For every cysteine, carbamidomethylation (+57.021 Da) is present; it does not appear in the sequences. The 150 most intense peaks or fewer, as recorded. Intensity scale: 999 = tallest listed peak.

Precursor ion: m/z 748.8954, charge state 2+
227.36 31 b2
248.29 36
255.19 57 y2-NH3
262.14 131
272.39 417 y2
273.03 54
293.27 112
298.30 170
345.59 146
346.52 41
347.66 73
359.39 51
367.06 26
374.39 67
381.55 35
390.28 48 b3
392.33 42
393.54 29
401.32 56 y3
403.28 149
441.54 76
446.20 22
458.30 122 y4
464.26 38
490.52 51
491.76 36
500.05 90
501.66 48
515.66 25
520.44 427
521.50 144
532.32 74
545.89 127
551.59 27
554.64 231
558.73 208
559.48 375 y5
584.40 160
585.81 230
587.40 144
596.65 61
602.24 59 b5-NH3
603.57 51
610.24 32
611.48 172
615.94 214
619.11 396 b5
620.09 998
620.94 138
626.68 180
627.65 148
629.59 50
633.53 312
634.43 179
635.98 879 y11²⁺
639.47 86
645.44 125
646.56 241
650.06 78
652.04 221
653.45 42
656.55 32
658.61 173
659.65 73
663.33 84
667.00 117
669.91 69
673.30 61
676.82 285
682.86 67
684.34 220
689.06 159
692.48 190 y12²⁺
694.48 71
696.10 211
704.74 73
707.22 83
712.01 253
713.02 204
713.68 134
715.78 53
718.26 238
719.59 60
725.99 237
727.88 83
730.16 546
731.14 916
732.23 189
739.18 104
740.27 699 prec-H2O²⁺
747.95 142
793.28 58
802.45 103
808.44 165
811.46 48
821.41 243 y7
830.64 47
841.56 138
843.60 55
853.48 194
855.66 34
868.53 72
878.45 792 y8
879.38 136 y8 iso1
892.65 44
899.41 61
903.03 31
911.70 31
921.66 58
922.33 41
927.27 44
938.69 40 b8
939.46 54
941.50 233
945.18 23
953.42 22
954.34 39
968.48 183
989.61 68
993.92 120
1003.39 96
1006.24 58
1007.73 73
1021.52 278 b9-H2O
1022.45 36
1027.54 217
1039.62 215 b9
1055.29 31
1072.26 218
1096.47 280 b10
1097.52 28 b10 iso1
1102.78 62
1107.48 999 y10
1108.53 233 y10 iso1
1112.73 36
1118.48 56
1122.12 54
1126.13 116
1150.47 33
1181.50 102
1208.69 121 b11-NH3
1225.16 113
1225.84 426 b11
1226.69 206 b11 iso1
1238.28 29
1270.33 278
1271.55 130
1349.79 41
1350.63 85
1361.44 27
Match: ILYTQGYVTGEPR [near certain]
PTMs: none | Elemental formula: C68H105N17O21 | Precursor mass error: +6.1 ppm | Matched intensity: 32% | Backbone bonds with an ion: 9 of 12 | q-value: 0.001 | Species: Serendipita vermifera | Measured neutral mass: 1495.776 Da

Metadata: Sampled organism(s): Serendipita vermifera MAFF 305830. Conditions of this sample: method: 2D LC-MS/MS, LTQ Orbitrap. Digestion: trypsin. Fragment tolerance: 0.5 m/z.